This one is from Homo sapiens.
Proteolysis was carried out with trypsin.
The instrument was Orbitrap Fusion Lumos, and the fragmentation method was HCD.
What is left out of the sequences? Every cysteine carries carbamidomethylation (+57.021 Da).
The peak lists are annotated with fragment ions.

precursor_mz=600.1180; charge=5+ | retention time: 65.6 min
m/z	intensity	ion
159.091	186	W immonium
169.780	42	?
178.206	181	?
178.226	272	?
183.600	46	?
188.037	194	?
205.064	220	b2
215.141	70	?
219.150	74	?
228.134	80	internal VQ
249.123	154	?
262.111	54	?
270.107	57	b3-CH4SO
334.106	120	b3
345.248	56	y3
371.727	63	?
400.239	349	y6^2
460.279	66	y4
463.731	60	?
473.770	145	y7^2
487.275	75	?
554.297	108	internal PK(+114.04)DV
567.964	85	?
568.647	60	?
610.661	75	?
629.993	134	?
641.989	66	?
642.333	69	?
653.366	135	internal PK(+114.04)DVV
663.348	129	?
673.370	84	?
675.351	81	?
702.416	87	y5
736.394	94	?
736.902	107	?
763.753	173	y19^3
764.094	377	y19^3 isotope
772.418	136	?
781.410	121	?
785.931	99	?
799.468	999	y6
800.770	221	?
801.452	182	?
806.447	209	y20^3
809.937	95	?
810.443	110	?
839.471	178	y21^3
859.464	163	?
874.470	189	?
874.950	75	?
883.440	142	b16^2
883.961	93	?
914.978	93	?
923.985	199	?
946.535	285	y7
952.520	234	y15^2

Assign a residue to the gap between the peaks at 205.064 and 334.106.
Subtraction gives 129.042, which matches the residue mass of glutamate (E) (129.043).

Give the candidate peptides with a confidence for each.
GM(+15.99)EFVQGLSKPGRPHQWVFPK(+114.04)DVVK
How sure: probable, 95%

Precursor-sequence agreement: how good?
With a calculated m/z of 600.1171, the error comes to +1.5 ppm.

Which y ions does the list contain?
y3, y4, y5, y6, y7, y15, y19, y20 and y21.

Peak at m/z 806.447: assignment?
Ion y20^3 is the peak at m/z 806.447: the last 20 residues (QGLSKPGRPHQWVFPKDVVK), charge 3+.

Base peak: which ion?
That peak, m/z 799.468, is y6: the last 6 residues (PKDVVK), charge 1+.